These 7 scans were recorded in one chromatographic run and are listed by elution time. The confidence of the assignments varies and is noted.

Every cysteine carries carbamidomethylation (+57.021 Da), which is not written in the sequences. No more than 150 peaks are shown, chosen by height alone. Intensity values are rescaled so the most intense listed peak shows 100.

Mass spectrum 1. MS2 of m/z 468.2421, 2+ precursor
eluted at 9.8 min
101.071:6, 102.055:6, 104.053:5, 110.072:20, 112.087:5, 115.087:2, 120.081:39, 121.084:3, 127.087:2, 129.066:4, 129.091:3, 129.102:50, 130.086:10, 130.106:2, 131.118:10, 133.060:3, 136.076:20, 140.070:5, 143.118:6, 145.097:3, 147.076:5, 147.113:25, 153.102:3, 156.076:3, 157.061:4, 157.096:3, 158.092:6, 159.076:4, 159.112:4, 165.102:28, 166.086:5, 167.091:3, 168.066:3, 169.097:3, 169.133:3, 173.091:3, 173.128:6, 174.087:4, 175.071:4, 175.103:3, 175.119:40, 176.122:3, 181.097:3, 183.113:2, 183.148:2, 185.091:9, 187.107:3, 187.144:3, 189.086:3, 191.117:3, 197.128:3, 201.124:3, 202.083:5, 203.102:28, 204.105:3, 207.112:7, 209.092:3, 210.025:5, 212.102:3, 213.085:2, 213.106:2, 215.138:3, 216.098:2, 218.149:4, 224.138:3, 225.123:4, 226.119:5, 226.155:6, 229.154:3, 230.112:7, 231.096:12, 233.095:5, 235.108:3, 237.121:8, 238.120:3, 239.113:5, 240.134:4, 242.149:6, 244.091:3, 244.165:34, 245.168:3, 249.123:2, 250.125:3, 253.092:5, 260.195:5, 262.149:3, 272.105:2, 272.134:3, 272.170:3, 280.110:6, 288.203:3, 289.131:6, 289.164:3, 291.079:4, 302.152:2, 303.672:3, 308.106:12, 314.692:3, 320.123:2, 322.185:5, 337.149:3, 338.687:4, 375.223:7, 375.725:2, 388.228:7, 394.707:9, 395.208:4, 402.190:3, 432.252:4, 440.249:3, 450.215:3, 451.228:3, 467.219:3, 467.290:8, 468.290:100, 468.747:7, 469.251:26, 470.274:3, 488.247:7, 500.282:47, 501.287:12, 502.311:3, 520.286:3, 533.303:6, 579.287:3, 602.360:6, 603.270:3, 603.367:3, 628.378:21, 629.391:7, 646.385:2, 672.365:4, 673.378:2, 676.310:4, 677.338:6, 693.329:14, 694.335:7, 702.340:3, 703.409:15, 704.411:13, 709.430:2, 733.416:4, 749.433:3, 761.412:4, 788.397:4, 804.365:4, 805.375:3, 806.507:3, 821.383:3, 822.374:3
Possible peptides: {"LQNQEFR via the M+1 peak": "95%"}
Explained intensity: 16%
Cleavages seen: 6 of 6
What each peak is: y1 175.119; imm(F) 120.081; y5 693.329; y5 13C 694.335; y1-NH3 158.092; imm(Q) 101.071; b2 242.149; imm(E) 102.055; y2 322.185; imm(R-NH3) 112.087; y5-NH3 676.310; b2-NH3 225.123; y6-NH3 804.365; imm(F) 13C 121.084; y3 451.228; y6 821.383; y1 13C 176.122; y6-H2O++ 402.190; y4 579.287; b2-H2O 224.138; y6-NH3 13C 805.375

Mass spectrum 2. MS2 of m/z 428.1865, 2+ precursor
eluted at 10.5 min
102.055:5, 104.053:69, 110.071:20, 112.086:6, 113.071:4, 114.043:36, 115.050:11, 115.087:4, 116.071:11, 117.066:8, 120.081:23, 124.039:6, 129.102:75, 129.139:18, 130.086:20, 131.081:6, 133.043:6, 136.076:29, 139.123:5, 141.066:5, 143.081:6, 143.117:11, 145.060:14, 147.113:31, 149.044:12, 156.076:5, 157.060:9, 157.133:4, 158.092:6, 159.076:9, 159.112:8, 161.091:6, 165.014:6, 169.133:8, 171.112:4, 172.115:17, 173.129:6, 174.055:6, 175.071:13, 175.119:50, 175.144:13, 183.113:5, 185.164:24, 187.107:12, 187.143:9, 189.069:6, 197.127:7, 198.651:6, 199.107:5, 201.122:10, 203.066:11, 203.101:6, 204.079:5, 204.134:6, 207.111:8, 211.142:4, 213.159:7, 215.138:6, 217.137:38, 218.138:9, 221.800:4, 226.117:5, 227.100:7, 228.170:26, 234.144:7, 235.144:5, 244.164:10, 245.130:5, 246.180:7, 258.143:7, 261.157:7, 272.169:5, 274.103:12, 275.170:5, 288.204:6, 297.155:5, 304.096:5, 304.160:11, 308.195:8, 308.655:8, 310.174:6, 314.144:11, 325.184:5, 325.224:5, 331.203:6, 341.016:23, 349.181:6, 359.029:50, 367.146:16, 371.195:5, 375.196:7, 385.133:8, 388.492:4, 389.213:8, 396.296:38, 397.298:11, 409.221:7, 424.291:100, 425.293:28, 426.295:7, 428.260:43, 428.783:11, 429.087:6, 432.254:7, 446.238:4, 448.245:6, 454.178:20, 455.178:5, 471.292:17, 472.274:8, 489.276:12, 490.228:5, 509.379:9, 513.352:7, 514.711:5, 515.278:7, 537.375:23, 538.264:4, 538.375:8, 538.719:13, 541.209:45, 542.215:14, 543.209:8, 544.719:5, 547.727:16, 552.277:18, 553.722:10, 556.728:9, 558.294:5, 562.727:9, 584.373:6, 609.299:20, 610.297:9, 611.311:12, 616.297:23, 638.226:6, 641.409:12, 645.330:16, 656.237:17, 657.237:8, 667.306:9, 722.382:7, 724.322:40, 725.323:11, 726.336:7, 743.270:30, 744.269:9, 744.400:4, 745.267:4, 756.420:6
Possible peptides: {"MGDYVDR": "80%", "other": "20%"}
What each peak is: imm(M) 104.053; y1 175.119; y6 724.322; imm(Y) 136.076; y4 552.277; y6 13C 725.323; y5 667.306; y3 389.213; imm(R-NH3) 112.086; b2 189.069; y1-NH3 158.092; b3 304.096

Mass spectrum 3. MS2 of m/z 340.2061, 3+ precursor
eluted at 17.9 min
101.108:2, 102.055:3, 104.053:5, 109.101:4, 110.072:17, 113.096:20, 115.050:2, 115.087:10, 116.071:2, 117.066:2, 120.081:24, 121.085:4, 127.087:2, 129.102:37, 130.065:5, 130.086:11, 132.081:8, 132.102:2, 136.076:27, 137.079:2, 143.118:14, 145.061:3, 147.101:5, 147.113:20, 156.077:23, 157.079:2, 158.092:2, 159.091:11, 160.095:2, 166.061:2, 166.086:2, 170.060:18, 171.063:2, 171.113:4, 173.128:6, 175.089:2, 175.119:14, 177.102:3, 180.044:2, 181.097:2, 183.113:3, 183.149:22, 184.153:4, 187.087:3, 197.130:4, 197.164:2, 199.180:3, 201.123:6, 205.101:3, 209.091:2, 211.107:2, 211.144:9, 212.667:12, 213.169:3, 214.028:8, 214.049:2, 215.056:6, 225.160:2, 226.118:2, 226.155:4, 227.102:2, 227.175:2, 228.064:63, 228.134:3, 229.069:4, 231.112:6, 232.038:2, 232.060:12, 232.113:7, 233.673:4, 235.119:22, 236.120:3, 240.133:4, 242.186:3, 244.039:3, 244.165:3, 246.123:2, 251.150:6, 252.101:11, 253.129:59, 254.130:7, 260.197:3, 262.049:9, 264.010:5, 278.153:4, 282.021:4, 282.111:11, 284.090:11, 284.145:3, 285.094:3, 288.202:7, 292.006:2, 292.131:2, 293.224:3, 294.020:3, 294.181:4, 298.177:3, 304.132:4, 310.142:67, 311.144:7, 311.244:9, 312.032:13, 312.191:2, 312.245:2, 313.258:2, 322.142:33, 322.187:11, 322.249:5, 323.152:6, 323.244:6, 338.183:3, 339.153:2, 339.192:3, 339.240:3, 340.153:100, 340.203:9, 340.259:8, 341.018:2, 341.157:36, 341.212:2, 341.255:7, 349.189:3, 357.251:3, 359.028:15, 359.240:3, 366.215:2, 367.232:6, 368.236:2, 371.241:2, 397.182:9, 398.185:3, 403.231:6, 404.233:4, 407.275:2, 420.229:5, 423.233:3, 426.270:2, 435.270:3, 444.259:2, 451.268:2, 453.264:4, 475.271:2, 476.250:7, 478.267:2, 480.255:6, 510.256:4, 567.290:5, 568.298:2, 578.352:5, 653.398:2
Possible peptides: {"IKPISGGIPH": "90%"}
Explained intensity: 16%
Cleavages seen: 8 of 9
Cleavage: one end was not made by the enzyme
What each peak is: y2 253.129; y1 156.077; y2-H2O 235.119; imm(H) 110.072; a3 311.244; precursor+++ 340.203; y2 13C 254.130; y5 480.255; y6 567.290; y9++ 453.264; y2-H2O 13C 236.120; y4 423.233; y6++ 284.145; b2 242.186; b7 653.398; y9-H2O++ 444.259; y3 366.215; y6 13C 568.298; b2-NH3 225.160; a3 13C 312.245; imm(K) 101.108; y1 13C 157.079

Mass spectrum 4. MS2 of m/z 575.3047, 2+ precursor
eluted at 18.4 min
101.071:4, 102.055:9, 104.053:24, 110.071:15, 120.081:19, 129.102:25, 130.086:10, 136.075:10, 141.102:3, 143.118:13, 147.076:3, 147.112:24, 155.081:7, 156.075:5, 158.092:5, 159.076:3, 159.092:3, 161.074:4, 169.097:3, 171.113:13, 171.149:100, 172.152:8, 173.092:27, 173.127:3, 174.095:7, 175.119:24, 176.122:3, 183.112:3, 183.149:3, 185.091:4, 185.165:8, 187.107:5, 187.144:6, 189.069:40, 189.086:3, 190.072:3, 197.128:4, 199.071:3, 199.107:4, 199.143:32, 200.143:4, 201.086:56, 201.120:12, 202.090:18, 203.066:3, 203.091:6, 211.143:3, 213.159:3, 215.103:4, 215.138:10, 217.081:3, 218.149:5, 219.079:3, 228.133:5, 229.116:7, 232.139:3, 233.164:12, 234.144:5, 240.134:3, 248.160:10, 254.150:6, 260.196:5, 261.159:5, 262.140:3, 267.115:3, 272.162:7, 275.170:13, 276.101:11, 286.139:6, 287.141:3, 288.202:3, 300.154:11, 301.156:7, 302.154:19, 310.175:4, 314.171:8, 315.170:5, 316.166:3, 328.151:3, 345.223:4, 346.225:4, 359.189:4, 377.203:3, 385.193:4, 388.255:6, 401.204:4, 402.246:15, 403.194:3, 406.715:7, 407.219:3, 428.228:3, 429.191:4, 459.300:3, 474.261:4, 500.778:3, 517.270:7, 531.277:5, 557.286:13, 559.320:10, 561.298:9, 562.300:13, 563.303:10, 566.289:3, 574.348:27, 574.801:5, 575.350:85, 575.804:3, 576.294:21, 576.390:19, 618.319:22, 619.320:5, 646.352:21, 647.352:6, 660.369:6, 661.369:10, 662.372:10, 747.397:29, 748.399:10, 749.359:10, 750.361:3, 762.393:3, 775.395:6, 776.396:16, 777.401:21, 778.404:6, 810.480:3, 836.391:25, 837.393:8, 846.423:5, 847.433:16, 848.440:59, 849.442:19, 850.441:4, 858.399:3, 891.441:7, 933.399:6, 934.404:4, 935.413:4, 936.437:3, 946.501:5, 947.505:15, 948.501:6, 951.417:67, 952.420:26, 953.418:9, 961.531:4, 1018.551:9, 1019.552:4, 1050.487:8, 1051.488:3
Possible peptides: {"MGLTTSGNIGAK": "90%"}
Explained intensity: 24%
Cleavages seen: 10 of 11
Cleavage: one end was not made by the enzyme
What each peak is: y9 848.440; b2 189.069; y8 747.397; y1-H2O 129.102; imm(M) 104.053; y1 147.112; y7 646.352; y9 13C 849.442; b3 302.154; y3 275.170; y2-NH3 201.120; y6 559.320; y8 13C 748.399; y1-NH3 130.086; y11 1018.551; int(GLT) 272.162; y7 13C 647.352; int(GLT-H2O) 254.150; y4 388.255; y2 218.149; y7-NH3++ 315.170; a2 161.074; y11 13C 1019.552; y9 13C2 850.441; b4-H2O 385.193; y10 961.531; b9-NH3 858.399; precursor-H2O++ 566.289; y11-H2O++ 500.778; b2 13C 190.072

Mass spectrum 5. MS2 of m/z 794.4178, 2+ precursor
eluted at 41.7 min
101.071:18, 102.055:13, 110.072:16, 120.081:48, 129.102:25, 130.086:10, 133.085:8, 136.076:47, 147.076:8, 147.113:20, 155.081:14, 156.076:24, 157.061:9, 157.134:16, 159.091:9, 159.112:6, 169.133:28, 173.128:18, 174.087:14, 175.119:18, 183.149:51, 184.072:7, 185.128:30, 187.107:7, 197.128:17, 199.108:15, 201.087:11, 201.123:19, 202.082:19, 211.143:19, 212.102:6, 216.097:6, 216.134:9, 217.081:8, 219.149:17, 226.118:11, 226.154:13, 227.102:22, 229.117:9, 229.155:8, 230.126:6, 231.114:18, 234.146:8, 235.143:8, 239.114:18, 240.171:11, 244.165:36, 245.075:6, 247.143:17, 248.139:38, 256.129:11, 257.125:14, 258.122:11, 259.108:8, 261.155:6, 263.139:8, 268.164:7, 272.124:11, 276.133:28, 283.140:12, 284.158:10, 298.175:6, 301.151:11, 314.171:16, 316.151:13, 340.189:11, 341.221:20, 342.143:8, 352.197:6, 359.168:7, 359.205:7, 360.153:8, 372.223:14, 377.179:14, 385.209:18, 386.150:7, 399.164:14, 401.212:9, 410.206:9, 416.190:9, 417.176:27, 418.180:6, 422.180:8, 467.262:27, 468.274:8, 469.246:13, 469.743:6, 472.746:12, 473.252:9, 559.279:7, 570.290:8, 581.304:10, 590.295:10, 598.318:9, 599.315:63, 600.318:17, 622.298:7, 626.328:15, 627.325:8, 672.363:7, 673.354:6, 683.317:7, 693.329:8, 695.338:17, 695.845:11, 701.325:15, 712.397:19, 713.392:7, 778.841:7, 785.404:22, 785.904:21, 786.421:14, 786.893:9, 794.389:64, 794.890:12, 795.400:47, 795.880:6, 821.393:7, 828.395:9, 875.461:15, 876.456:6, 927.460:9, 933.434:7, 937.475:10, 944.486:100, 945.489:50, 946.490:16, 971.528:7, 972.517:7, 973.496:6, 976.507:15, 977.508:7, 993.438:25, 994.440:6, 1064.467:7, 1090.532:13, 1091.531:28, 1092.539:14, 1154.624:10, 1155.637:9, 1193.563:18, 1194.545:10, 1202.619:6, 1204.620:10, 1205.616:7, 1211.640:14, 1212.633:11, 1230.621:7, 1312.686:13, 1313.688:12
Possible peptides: {"QFTGPIPGSLSQMPK": "99%"}
Explained intensity: 30%
Cleavages seen: 7 of 14
Cleavage: one end was not made by the enzyme
What each peak is: y9 944.486; y9 13C 945.489; imm(F) 120.081; a2 248.139; y2 244.165; b2 276.133; b4-NH3 417.176; y1-H2O 129.102; precursor-H2O++ 785.404; precursor-H2O++ 13C 785.904; y1 147.113; a1 101.071; y9 13C2 946.490; b6-H2O 626.328; y12 1211.640; b3 377.179; y13 1312.686; y2-H2O 226.154; y9++ 472.746; y13 13C 1313.688; y12 13C 1212.633; int(TGP) 256.129; b2-H2O 258.122; y11 1154.624; y5 590.295; y1-NH3 130.086; b4-H2O 416.190; y9++ 13C 473.252; y11 13C 1155.637; y9-NH3 927.460; b2-NH3 259.108; b3-NH3 360.153; int(PGSLSQ) 570.290; b3-H2O 359.168; int(GPI) 268.164; b4-NH3 13C 418.180

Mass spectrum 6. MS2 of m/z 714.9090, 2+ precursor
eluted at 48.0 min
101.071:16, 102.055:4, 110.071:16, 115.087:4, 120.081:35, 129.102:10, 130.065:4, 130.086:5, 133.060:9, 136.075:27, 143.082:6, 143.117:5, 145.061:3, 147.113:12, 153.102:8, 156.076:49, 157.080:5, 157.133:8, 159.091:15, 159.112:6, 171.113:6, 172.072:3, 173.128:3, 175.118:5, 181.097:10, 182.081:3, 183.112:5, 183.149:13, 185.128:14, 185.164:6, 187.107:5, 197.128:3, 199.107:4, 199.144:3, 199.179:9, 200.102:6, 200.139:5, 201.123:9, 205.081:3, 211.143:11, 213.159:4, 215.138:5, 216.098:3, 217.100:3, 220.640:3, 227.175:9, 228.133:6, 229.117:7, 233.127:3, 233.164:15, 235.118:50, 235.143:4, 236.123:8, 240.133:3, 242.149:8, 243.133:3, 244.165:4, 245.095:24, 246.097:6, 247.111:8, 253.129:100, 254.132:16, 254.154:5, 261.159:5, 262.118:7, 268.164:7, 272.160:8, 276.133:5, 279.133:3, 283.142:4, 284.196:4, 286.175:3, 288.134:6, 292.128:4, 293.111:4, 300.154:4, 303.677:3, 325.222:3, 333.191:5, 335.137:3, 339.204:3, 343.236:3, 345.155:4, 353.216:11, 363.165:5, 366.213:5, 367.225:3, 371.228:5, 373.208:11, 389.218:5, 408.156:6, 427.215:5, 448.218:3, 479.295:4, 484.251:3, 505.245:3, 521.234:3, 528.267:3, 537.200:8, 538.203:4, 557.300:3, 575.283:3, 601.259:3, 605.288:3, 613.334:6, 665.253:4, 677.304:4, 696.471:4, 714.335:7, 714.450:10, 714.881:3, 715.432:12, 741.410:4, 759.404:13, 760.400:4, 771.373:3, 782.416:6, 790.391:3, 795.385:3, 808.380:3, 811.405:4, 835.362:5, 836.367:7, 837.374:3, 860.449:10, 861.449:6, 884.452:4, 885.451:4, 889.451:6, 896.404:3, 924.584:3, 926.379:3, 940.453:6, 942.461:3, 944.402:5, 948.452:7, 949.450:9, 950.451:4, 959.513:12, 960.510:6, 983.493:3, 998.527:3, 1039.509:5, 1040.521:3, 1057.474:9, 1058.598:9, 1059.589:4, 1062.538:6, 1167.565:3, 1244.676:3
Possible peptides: {"LASVVVTPTLDWK": "95%"}
Explained intensity: 14%
Cleavages seen: 9 of 12
Cleavage: one end was not made by the enzyme
What each peak is: imm(W) 159.091; b2 185.128; y6 759.404; y8 959.513; y1 147.113; b4-H2O 353.216; y1-H2O 129.102; y7 860.449; b3 272.160; a2 157.133; y8 13C 960.510; y7 13C 861.449; b4 371.228; y1-NH3 130.086; y2 333.191; a3 244.165; y3 448.218; y11 1244.676; a4 343.236

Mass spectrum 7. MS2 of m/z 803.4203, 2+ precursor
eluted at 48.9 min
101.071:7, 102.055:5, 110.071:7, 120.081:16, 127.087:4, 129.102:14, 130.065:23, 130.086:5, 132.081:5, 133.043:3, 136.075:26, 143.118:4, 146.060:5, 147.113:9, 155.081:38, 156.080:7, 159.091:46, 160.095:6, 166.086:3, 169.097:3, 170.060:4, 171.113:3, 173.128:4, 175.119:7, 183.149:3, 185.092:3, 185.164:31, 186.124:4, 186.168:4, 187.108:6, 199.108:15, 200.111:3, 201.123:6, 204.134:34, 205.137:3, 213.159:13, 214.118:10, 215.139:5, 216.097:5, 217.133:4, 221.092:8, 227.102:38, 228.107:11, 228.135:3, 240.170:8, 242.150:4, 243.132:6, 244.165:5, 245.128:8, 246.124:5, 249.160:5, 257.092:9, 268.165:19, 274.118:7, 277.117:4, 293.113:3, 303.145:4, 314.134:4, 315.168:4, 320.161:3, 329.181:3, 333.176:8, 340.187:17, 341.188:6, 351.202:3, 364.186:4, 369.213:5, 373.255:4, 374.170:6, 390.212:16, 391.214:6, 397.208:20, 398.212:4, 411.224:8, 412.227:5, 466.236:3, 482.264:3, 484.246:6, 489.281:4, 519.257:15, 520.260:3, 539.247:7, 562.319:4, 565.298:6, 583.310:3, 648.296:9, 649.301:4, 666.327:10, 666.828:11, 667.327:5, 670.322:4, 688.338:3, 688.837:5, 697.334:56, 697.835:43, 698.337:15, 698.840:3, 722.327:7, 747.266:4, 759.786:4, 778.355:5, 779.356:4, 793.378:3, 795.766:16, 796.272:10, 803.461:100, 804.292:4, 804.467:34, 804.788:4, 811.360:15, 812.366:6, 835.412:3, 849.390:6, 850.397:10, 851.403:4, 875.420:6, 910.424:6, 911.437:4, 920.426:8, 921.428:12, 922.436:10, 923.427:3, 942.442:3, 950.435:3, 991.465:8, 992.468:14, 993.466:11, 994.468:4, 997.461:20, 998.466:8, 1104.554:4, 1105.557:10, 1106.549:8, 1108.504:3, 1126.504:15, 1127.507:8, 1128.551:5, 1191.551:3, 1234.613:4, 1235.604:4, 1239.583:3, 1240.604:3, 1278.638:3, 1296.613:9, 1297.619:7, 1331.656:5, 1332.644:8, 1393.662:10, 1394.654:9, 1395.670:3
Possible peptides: {"IVPGIESVYEWEGK": "90%"}
Explained intensity: 38%
Cleavages seen: 12 of 13
Cleavage: one end was not made by the enzyme
What each peak is: y12++ 697.334; imm(W) 159.091; y12++ 13C 697.835; y2 204.134; a2 185.164; imm(Y) 136.075; int(PGIE) 397.208; y8 997.461; int(PGI) 268.165; y6 811.360; y12++ 13C2 698.337; y9 1126.504; y4 519.257; y1-H2O 129.102; b2 213.159; y12 1393.662; y11 1296.613; y12 13C 1394.654; y5 648.296; y1 147.113; y8 13C 998.466; y9 13C 1127.507; y3 333.176; y11 13C 1297.619; imm(W) 13C 160.095; y2-NH3 187.108; y6 13C 812.366; y7 910.424; imm(E) 102.055; y1-NH3 130.086; int(PGIE) 13C 398.212; y2-H2O 186.124; a2 13C 186.168; y3-H2O 315.168; y5 13C 649.301; y2 13C 205.137; int(PGIESV) 583.310; y4 13C 520.260; y12++ 13C3 698.840; y10 1239.583

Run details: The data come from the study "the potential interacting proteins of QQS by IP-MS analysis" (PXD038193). The material is from Arabidopsis thaliana. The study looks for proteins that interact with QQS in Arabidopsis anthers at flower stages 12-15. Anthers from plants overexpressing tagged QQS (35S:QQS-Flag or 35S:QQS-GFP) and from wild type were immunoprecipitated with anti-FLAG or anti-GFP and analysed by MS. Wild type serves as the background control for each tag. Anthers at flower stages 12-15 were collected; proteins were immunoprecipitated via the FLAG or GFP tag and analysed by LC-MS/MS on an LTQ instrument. The sample: material: anthers; time: flower stage 12-15; genotype: wild type; extract: anti-FLAG immunoprecipitation. Digested with trypsin. The fragmentation method was HCD, and the measurements were made on LTQ.